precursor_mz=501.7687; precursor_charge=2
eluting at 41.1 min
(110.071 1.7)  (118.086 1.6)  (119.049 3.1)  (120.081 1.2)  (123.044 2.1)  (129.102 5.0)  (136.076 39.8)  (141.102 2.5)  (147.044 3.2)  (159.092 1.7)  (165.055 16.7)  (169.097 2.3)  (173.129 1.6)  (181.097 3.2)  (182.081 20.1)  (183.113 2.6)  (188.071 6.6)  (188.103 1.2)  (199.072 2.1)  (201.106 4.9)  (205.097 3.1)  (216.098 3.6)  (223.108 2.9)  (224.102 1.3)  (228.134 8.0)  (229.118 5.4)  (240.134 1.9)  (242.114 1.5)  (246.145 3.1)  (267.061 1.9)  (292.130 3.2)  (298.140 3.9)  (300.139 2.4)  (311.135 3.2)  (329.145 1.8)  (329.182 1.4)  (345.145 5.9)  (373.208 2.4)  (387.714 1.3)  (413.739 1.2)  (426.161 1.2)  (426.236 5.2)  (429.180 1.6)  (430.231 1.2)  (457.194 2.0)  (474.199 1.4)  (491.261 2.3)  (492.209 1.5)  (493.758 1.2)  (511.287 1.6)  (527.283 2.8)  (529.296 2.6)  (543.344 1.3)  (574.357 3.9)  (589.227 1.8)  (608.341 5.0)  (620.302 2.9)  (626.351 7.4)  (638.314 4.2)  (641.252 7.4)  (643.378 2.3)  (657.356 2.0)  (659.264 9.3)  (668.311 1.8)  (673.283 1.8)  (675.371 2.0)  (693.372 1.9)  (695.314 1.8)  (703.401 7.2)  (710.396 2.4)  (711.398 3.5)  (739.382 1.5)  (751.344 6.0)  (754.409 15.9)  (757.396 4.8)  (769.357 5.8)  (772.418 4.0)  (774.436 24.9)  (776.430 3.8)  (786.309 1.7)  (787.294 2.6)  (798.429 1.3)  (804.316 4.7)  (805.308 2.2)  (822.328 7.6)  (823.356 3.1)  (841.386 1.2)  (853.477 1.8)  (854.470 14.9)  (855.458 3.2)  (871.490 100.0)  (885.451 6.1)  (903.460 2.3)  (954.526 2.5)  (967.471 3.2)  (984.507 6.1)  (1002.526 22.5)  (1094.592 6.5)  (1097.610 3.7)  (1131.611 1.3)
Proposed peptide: MPAEKTVQV (firm, 99%)
Calculated monoisotopic mass: 1001.5216 Da
Error: +1.3 ppm
Matched intensity: 44%
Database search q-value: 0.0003
Source protein: Phospholipase B-like 1 (PLBD1, Q6P4A8)
Position in protein: 48-56
What each peak is:
| m/z | ion |
|---|---|
| 118.09 | y1 |
| 201.11 | a2 |
| 228.13 | y2-H2O |
| 229.12 | y2-NH3 |
| 246.15 | y2 |
| 298.14 | internal PAE |
| 300.14 | b3 |
| 329.18 | internal AEK |
| 426.24 | internal PAEK |
| 429.18 | b4 |
| 430.23 | internal AEKT |
| 527.28 | internal PAEKT |
| 574.36 | y5 |
| 626.35 | internal PAEKTV |
| 703.40 | y6 |
| 739.38 | b7-H2O |
| 757.40 | b7 |
| 774.44 | y7 |
| 853.48 | y8-H2O |
| 854.47 | y8-NH3 |
| 871.49 | y8 |
| 885.45 | b8 |
| 1002.53 | prec |

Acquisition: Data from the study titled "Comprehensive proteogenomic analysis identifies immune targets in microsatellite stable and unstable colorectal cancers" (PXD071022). The sample comes from Homo sapiens. Conditions of this sample: material: primary tumor tissue (colon); clinical group: colorectal adenocarcinoma; extract: HLA class I peptides (W6/32 immunoprecipitation). The samples were not digested with a protease. The experiment used Orbitrap Ascend as its mass spectrometer.